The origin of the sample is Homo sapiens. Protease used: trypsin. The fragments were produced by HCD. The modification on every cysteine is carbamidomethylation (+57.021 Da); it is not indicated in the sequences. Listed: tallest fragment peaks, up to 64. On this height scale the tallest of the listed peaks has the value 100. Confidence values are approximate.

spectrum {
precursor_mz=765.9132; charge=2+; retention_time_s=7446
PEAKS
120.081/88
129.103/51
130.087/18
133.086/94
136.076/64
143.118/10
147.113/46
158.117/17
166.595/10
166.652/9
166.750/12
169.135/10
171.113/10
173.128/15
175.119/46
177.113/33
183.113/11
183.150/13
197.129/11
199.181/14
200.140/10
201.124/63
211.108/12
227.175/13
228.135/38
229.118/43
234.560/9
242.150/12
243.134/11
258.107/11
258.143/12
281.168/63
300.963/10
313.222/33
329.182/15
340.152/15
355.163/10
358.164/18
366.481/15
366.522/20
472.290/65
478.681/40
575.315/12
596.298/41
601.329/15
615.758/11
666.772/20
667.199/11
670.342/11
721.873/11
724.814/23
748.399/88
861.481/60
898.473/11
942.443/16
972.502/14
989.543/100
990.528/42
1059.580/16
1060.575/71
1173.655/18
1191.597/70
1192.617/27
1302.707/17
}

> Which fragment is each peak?
175.12	y1
472.29	y4
601.33	y5
748.40	y6
861.48	y7
989.54	y8
1060.58	y9
1173.66	y10
1302.71	y11
229.12	b2
358.16	b3
670.34	b6
972.50	y8-NH3
211.11	b2-H2O
340.15	b3-H2O
201.12	a2
242.15	internal QI
243.13	internal Q[+0.9840]L
120.08	imm(F)

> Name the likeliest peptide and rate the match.
EVQ[+0.9840]LAQIFEPLSR (firm)

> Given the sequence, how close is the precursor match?
Calculated m/z: 765.9118; error: +1.9 ppm.

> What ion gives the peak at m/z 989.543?
The peak at m/z 989.543 is y8: the last 8 residues (QIFEPLSR), charge 1+.